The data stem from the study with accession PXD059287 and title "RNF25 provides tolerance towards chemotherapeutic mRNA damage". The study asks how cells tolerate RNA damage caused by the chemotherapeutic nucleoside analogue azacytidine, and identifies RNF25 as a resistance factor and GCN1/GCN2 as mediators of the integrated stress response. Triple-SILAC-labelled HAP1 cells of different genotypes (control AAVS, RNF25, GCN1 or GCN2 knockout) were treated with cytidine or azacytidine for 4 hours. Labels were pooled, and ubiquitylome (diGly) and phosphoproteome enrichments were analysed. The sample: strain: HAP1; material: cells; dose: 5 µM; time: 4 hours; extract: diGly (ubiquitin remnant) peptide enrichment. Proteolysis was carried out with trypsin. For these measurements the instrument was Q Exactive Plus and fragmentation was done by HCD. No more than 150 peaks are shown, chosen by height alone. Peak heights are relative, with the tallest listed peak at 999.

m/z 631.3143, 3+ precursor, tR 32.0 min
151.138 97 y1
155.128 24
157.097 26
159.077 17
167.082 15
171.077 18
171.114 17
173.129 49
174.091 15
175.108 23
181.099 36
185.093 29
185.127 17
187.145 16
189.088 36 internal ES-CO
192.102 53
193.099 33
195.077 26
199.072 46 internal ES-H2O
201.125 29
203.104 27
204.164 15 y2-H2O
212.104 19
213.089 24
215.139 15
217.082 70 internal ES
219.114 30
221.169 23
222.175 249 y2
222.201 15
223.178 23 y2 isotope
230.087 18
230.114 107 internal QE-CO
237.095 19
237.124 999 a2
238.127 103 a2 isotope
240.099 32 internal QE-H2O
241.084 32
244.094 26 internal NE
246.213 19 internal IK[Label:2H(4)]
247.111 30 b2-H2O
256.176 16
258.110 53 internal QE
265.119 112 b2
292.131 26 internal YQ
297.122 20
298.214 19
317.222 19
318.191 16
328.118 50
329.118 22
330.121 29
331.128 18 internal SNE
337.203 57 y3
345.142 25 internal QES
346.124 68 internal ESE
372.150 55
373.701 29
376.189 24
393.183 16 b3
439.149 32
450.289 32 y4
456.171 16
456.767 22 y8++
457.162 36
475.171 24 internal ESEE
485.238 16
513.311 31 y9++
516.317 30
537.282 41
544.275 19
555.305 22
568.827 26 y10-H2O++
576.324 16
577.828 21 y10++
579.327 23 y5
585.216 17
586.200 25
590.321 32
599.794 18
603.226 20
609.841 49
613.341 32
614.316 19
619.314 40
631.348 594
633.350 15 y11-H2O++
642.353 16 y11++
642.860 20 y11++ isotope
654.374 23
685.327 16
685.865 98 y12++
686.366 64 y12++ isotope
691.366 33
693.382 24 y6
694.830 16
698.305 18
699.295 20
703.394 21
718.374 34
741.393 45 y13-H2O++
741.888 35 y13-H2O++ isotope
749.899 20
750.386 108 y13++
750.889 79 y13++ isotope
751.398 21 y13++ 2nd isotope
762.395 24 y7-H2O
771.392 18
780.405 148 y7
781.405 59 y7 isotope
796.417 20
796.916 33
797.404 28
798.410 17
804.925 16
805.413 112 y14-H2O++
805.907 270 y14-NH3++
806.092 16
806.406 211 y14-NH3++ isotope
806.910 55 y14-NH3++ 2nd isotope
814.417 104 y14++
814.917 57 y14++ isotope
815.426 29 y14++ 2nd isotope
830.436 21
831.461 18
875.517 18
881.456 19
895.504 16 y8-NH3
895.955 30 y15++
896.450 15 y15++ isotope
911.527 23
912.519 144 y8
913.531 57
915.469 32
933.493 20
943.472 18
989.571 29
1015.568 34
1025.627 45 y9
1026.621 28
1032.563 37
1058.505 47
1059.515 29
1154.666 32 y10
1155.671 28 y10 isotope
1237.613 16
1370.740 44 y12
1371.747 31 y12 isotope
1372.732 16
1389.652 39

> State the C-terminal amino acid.
That is lysine (K).

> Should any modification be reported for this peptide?
Yes, it has a SILAC label on K9 and a SILAC label on K16.

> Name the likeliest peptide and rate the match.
{"TYQESEEIK[Label:2H(4)]SNELDAK[Label:2H(4)]": "99%"}